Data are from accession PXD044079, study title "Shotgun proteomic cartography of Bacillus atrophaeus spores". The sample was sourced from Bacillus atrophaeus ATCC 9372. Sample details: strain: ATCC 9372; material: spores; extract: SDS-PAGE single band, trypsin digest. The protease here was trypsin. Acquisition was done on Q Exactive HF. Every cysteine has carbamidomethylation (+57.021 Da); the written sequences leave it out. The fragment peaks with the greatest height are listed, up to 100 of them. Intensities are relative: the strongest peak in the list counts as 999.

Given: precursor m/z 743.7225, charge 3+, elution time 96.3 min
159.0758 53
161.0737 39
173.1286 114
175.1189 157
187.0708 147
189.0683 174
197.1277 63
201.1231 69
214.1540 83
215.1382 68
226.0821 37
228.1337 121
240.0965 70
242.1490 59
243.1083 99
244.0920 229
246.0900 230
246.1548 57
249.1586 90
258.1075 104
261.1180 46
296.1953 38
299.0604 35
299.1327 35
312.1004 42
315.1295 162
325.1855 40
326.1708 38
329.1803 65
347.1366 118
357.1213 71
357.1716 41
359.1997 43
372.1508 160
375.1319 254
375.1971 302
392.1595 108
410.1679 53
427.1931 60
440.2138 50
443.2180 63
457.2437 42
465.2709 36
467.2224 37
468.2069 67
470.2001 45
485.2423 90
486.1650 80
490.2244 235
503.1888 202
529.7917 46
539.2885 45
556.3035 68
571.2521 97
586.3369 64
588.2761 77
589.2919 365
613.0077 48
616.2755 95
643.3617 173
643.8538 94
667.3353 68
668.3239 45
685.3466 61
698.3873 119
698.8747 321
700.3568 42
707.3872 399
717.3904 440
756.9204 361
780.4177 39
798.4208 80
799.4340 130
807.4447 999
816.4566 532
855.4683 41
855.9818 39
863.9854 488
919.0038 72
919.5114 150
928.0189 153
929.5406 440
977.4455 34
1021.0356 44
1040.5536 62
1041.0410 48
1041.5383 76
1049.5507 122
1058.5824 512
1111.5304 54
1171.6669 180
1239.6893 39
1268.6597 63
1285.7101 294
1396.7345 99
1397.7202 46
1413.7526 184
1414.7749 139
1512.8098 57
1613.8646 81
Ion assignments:
175.1189	y1 +R
375.1971	y3 +AE
490.2244	y4 +D
589.2919	y5 +V
717.3904	y6 +K
359.1997	y6++
816.4566	y7 +V
929.5406	y8 +I
465.2709	y8++
1058.5824	y9 +E
529.7917	y9++
1171.6669	y10 +L
586.3369	y10++
1285.7101	y11 +N
643.3617	y11++
1413.7526	y12 +Q
707.3872	y12++
756.9204	y13++ +V
1613.8646	y14 +T
807.4447	y14++
863.9854	y15++ +I
928.0189	y16++ +Q
1021.0356	y18++ +GE
1049.5507	y19++ +G
189.0683	b2 +MG
246.0900	b3 +G
375.1319	b4 +E
503.1888	b5 +Q
616.2755	b6 +I
700.3568	y6-NH3
799.4340	y7-NH3
1396.7345	y12-NH3
698.3873	y12-H2O++
698.8747	y12-NH3++
855.4683	y15-NH3++
919.0038	y16-H2O++
919.5114	y16-NH3++
1041.0410	y19-NH3++
357.1213	b4-H2O
486.1650	b5-NH3
161.0737	a2
347.1366	a4
588.2761	a6
159.0758	int(GE-CO)
173.1286	int(TV-CO)
187.0708	int(GE)
197.1277	int(IT-H2O)
201.1231	int(TV)
214.1540	int(QI-CO)
215.1382	int(IT)
226.0821	int(GGE-H2O)
228.1337	int(VQ)
240.0965	int(EQ-H2O)
242.1490	int(QI)
243.1083	int(QN)
244.0920	int(GGE)
258.1075	int(EQ)
315.1295	int(GEQ)
329.1803	int(TVQ)
372.1508	int(GGEQ)
1041.5383	y19-NH3++ isotope
Candidates:
- MGGEQITVQNLEIVKVDAER [99%]
Modifications: none | Elemental formula: C94H161N27O33S | Calculated mass: 2228.1471 Da | Mass error: -0.6 ppm | Bonds covered: 18 of 19 | Organism: Bacillus atrophaeus | Measured neutral mass: 2228.146 Da | Residues whose order the peaks leave open: A18-E19